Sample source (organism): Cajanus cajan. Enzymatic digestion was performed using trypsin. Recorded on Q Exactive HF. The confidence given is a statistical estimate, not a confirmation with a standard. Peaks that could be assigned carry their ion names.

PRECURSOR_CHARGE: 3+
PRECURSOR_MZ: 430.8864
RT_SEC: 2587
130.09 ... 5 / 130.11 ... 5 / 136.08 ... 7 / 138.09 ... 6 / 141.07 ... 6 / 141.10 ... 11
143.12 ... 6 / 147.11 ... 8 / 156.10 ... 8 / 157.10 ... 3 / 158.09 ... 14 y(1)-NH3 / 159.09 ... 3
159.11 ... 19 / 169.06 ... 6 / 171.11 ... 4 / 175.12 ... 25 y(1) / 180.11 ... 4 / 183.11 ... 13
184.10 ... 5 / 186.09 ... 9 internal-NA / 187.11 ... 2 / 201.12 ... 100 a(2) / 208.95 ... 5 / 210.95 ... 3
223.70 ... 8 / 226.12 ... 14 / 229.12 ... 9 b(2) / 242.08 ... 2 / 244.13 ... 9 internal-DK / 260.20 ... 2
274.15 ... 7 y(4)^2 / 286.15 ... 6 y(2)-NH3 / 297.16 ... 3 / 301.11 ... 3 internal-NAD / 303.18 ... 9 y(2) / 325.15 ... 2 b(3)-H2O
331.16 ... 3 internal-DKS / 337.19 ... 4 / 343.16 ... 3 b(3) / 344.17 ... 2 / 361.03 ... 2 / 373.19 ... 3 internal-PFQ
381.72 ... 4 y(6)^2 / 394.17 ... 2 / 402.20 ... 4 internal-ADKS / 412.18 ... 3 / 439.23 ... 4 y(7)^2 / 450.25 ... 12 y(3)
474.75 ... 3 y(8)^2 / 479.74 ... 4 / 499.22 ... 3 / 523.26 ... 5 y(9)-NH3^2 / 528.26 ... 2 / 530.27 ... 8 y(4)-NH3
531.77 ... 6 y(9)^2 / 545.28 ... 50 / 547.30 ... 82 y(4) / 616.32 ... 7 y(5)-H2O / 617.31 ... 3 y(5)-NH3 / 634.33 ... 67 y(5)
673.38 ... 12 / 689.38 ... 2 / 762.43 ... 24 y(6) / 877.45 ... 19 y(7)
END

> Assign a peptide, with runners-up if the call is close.
- DLNADKSPFQR | 99%

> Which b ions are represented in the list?
b2 and b3.